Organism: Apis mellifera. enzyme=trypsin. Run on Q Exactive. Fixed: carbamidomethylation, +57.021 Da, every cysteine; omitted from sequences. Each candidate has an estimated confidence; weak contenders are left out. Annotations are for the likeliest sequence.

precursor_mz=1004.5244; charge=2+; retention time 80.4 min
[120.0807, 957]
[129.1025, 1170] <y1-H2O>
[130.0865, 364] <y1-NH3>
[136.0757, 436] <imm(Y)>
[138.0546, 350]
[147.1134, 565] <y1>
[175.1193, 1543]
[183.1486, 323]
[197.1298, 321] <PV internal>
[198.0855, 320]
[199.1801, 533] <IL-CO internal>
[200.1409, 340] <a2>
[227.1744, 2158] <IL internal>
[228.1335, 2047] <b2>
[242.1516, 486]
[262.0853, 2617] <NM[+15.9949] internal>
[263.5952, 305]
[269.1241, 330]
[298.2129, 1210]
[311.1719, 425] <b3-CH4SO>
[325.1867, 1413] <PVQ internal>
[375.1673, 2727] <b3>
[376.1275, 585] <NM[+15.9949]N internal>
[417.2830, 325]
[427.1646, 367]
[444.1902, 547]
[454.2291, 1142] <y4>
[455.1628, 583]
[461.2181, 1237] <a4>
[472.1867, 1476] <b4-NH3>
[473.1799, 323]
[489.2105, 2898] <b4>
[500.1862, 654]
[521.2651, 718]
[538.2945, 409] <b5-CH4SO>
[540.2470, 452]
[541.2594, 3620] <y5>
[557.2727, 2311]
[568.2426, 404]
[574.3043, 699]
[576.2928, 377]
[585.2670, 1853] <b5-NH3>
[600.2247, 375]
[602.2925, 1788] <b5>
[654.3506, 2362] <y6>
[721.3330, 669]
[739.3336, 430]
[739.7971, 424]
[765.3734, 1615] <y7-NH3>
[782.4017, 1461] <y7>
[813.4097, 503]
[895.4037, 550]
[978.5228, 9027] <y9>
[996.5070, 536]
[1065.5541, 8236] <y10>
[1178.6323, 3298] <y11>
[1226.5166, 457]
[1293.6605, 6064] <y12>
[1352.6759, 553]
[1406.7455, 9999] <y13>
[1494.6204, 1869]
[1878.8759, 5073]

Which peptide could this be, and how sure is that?
LNM[+15.9949]NILDLSPVQLSGSYK (confidence 99%)

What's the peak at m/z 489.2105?
The annotation at m/z 489.2105 is b4, which stands for the first 4 residues (LNMN), charge 1+.